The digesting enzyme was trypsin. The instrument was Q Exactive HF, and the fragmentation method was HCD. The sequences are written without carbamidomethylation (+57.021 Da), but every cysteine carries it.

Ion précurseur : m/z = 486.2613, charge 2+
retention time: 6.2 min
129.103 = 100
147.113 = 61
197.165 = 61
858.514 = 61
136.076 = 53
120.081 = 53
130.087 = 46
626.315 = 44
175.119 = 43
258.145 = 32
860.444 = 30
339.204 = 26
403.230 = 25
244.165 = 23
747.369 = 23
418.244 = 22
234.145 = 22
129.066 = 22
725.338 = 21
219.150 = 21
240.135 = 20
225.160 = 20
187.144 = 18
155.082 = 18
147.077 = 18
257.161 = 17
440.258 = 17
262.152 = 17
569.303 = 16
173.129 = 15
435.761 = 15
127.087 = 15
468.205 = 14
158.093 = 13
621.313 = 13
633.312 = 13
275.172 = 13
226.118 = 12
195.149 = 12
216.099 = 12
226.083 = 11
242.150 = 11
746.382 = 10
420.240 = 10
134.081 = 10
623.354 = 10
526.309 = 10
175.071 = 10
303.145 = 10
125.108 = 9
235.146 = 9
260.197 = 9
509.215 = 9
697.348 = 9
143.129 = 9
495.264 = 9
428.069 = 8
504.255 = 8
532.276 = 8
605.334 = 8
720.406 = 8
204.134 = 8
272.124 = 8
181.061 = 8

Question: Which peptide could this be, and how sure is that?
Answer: QPLTQ(+0.98)QQK
Probability correct: 90%
Lower-ranked matches: QPLTQQ(+0.98)QK - 10%

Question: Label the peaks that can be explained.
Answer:
mz,ion
147.11,y1 +K
275.17,y2 +Q
403.23,y3 +Q
532.28,y4 +Q(+0.98)
633.31,y5 +T
226.12,b2 +QP
339.20,b3 +L
440.26,b4 +T
569.30,b5 +Q(+0.98)
697.35,b6 +Q
129.10,y1-H2O
130.09,y1-NH3
257.16,y2-H2O
258.15,y2-NH3